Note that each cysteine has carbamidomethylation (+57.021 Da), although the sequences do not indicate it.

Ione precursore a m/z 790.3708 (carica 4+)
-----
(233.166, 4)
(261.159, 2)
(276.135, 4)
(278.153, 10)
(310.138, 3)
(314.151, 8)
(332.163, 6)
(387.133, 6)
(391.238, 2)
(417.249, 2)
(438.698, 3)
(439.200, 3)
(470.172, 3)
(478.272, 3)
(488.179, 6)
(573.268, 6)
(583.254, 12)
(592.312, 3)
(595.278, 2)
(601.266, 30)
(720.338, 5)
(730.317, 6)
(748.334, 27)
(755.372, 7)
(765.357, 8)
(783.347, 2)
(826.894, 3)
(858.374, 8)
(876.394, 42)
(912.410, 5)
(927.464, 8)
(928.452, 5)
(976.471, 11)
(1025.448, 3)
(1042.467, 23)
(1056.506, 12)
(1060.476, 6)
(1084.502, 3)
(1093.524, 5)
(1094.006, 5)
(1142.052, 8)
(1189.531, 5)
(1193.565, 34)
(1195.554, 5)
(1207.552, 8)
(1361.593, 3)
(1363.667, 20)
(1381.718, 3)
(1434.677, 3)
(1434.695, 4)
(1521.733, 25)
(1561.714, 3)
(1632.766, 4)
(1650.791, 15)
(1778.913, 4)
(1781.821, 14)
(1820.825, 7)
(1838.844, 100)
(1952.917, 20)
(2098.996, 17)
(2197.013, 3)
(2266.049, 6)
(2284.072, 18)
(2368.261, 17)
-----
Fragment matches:
m/z 278.153: y(2)
m/z 391.238: y(3)
m/z 478.272: y(4)
m/z 592.312: y(5)
m/z 755.372: y(6)
m/z 927.464: y(8)
m/z 1056.506: y(9)
m/z 1193.565: y(10)
m/z 1363.667: y(12)
m/z 1434.695: y(13)
m/z 1521.733: y(14)
m/z 1650.791: y(15)
m/z 1781.821: y(16)
m/z 1838.844: y(17)
m/z 976.471: y(18) 2+
m/z 2098.996: y(19)
m/z 1093.524: y(20) 2+
m/z 1142.052: y(21) 2+
m/z 387.133: b(3)
m/z 488.179: b(4)
m/z 601.266: b(5)
m/z 748.334: b(6)
m/z 876.394: b(7)
m/z 1060.476: b(9)
m/z 1207.552: b(10)
m/z 1632.766: y(15)-H2O
m/z 1820.825: y(17)-H2O
m/z 1084.502: y(20)-H2O 2+
m/z 2266.049: y(21)-NH3
m/z 470.172: b(4)-H2O
m/z 583.254: b(5)-H2O
m/z 730.317: b(6)-H2O
m/z 858.374: b(7)-H2O
m/z 1042.467: b(9)-H2O
m/z 1189.531: b(10)-H2O
m/z 573.268: a(5)
m/z 720.338: a(6)
m/z 233.166: internal-LF-CO
m/z 261.159: internal-LF
m/z 276.135: internal-FQ
m/z 314.151: internal-PSF-H2O
m/z 332.163: internal-PSF
Likeliest peptide: CPETLFQPSFIGMESAGIHETAYNSIMK
Conf.: 98%
Not ruled out: -
Mods: only the fixed ones
Calculated mass: 3157.4559 Da
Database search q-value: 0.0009

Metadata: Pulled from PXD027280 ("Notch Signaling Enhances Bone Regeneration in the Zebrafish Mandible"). Sample species: Danio rerio. The sample: material: regenerating mandible tissue. The digest was prepared with trypsin. The instrument was Q Exactive HF. Fragment m/z values are singly charged equivalents where a charge could be assigned, and as recorded otherwise.